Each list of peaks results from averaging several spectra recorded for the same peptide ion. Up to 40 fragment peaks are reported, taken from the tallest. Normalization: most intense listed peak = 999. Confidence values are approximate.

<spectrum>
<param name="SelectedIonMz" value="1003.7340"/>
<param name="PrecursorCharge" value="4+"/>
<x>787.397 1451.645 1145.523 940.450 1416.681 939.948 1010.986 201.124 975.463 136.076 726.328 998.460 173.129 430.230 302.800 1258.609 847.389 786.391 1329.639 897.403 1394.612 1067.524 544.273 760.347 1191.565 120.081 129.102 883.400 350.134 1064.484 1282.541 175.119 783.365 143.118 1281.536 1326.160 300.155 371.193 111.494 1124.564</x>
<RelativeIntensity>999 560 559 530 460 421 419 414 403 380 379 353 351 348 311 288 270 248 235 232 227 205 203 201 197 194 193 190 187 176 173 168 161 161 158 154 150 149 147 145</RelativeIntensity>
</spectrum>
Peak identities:
b13: 1451.645
y17++: 940.450
b2: 201.124
Y immonium: 136.076
b13++: 726.328
a2: 173.129
y4: 430.230
b15++: 847.389
b12: 1394.612
F immonium: 120.081
y1-H2O: 129.102
internal GYE: 350.134
b9: 1064.484
b11 M+1: 1282.541
b11: 1281.536
internal GIE: 300.155
internal GIEA: 371.193
y21++: 1124.564
Potential peptides: {"TVVFAYHDMGC(+57.02)LGIEALLAAGYEISAIFTHTDN(+0.98)PGEK": "90%"}
Mods: carbamidomethylation on C11 and deamidation on N33
Monoisotopic mass: 4010.9070 Da
Species: Escherichia coli
Order not fixed by the main ion series: T1-V2, V3-M9, G10-C11, I14-E15, L17-A20, G21-N33, P34-K37

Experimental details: The sample comes from Escherichia coli. Ions fragmented via HCD.